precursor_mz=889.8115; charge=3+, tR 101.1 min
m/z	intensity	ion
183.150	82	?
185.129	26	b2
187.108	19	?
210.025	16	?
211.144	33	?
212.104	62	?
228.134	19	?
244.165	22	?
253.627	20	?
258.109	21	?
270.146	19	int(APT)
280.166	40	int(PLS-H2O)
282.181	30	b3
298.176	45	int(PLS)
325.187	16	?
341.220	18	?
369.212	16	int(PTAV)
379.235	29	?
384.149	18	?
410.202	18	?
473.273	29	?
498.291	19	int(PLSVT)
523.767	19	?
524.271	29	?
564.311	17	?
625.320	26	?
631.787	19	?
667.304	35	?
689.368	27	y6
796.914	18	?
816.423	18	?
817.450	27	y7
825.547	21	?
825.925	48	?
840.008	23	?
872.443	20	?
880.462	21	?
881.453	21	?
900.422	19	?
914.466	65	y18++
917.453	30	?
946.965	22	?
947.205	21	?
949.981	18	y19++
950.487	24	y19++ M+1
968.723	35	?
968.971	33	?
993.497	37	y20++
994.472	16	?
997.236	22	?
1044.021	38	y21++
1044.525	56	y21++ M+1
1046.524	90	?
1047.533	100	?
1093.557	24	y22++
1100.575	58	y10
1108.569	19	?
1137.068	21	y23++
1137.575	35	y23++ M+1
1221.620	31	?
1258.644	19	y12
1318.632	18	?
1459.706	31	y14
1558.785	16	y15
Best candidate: ALPLSVTSAPTAVNSSAPADKPLSNMK
Match confidence: almost certain
PTMs: none; Formula: C115H195N31O39S; Calculated mass: 2666.3949 Da; Source protein: Poly [ADP-ribose] polymerase (Parp1, Q921K2); Precursor neutral mass: 2666.413 Da; Specificity: one end was not made by the enzyme; Residues whose order the peaks leave open: A1-L2, P10-A12, N14-S15, S16-A17, P18-D20, P22-K27

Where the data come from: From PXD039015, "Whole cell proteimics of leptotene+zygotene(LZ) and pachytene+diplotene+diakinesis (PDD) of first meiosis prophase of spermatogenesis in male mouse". Sampled organism(s): Mus musculus. Cleavage enzyme: trypsin. Peptides were fragmented with HCD and the spectra were recorded on Q Exactive Plus.